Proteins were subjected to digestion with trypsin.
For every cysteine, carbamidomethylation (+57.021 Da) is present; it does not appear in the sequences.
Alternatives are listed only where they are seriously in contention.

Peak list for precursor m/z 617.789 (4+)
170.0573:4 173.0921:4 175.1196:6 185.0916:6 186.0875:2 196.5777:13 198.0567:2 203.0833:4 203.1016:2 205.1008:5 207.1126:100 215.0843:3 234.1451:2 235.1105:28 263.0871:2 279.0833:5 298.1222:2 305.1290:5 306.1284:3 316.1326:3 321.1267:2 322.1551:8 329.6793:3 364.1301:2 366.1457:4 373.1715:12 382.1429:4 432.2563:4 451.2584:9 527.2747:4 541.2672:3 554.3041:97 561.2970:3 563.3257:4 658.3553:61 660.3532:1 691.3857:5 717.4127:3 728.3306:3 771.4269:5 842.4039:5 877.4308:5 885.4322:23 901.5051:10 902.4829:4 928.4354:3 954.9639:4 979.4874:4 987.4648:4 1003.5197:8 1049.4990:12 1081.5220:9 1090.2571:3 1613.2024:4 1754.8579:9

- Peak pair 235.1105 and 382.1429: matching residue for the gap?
  The gap equals 147.0324 and corresponds to methionine (M) with oxidation, which has a residue mass of 147.0354.

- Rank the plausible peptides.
  SFM[Oxidation]MTTAGQIDHETMLPEKER - 0.85 / SFMM[Oxidation]TTAGQIDHETMLPEKER - 0.15
The fragments leave the site open.

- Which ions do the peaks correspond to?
  - 207.1126: a2
- 658.3553: y5
- 235.1105: b2
- 885.4322: y7-NH3
- 1003.5197: y8
- 175.1196: y1
- 185.0916: internal-TT-H2O
- 877.4308: y15++
- 279.0833: internal-M[Oxidation]M
- 771.4269: y6
- 382.1429: b3
- 432.2563: y3
- 902.4829: y7
- 173.0921: internal-TA
- 329.6793: y5++
- 561.2970: y4
- 203.1016: internal-TT
- 364.1301: b3-H2O
- 186.0875: internal-GQ

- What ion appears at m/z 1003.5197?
  Identity of m/z 1003.5197: y8 - the last 8 residues (TMLPEKER), charge 1+.

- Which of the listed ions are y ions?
  y1, y3, y4, y5, y6, y7, y8 and y15.